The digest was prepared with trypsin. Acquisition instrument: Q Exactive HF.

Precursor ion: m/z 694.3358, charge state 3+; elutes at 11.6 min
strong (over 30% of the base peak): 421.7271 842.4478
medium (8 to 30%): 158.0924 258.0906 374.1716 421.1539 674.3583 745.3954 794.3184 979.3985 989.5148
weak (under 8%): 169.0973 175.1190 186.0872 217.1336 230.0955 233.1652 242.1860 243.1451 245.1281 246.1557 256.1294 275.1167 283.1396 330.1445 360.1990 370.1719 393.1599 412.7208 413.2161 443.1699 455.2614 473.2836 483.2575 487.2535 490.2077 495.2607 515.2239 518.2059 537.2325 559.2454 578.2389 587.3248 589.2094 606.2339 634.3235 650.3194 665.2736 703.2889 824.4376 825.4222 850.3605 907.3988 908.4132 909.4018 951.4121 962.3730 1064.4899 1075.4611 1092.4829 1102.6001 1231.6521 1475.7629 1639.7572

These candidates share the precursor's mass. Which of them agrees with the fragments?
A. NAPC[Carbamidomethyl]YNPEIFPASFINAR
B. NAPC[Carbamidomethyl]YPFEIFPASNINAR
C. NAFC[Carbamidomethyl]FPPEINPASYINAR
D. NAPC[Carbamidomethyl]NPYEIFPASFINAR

Final answer: B, NAPC[Carbamidomethyl]YPFEIFPASNINAR. Looking at matched b and y ions, we get 9 for A, 22 for B, 5 for C and 7 for D.

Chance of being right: 99%
Annotation:
- 175.1190: y1 +R
- 246.1557: y2 +A
- 360.1990: y3 +N
- 473.2836: y4 +I
- 587.3248: y5 +N
- 674.3583: y6 +S
- 745.3954: y7 +A
- 842.4478: y8 +P
- 421.7271: y8(2+)
- 989.5148: y9 +F
- 495.2607: y9(2+)
- 1102.6001: y10 +I
- 1231.6521: y11 +E
- 1475.7629: y13 +PF
- 186.0872: b2 +NA
- 283.1396: b3 +P
- 443.1699: b4 +C[Carbamidomethyl]
- 606.2339: b5 +Y
- 703.2889: b6 +P
- 850.3605: b7 +F
- 979.3985: b8 +E
- 1092.4829: b9 +I
- 824.4376: y8-H2O
- 825.4222: y8-NH3
- 412.7208: y8-H2O(2+)
- 413.2161: y8-NH3(2+)
- 589.2094: b5-NH3
- 962.3730: b8-NH3
- 1075.4611: b9-NH3
- 158.0924: a2
- 578.2389: a5
- 1064.4899: a9
- 169.0973: internal-AP
- 217.1336: internal-PF-CO
- 230.0955: internal-PC[Carbamidomethyl]-CO
- 245.1281: internal-PF
- 256.1294: internal-PAS
- 258.0906: internal-PC[Carbamidomethyl]
- 370.1719: internal-PASN
- 374.1716: internal-PFE
- 421.1539: internal-PC[Carbamidomethyl]Y
- 483.2575: internal-PASNI
- 487.2535: internal-PFEI
- 518.2059: internal-PC[Carbamidomethyl]YP
- 537.2325: internal-YPFE
- 634.3235: internal-PFEIF
- 665.2736: internal-PC[Carbamidomethyl]YPF
- 794.3184: internal-PC[Carbamidomethyl]YPFE